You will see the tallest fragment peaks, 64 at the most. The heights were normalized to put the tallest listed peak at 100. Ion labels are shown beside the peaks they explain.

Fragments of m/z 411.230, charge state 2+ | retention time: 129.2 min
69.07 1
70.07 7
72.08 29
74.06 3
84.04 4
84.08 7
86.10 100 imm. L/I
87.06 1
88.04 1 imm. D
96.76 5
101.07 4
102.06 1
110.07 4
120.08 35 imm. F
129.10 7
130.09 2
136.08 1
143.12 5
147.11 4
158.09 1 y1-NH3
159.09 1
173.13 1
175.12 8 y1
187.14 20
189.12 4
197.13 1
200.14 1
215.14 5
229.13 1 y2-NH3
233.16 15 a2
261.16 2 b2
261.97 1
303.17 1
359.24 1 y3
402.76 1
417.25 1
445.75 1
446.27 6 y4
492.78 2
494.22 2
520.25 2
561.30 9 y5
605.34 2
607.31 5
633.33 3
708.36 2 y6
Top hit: LFDSIAR
Probability: 99%
Next best: n/a
Molecular formula: C37H60N10O11; Theoretical neutral mass: 820.4443 Da; Precursor neutral mass: 820.445 Da; Residues the ladder does not order: I5-A6

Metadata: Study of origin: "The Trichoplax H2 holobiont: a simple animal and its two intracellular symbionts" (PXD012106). Sample organism: Trichoplax sp. H2. Sample details: material: whole animals. Protease for the digest: trypsin. How were the spectra acquired? On Q Exactive, using HCD.